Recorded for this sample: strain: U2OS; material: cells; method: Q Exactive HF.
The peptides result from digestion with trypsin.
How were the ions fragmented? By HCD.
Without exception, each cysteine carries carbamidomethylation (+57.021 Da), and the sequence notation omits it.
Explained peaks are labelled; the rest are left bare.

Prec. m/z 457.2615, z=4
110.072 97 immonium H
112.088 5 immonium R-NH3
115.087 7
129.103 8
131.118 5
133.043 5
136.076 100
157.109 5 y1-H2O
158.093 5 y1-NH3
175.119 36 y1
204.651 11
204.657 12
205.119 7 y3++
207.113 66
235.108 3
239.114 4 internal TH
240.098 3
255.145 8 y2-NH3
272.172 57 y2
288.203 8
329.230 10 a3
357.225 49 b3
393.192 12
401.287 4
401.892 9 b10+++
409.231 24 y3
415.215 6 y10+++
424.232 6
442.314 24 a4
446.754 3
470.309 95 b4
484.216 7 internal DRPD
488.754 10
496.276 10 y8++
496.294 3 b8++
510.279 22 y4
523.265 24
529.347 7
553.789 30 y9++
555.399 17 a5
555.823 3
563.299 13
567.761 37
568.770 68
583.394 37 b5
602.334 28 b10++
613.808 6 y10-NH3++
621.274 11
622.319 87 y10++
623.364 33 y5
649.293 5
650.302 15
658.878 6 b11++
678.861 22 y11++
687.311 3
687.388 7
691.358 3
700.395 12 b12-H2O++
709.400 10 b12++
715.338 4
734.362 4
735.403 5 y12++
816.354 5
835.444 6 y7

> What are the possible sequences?
RTVIIHDRPDITHPR (almost certain)

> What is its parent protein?
SAFB-like transcription modulator (SLTM, Q9NWH9), residues 854 to 868.

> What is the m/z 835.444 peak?
m/z 835.444 is y7: the last 7 residues (PDITHPR), charge 1+.

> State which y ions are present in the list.
y1, y2, y3, y4, y5, y7, y8, y9, y10, y11 and y12.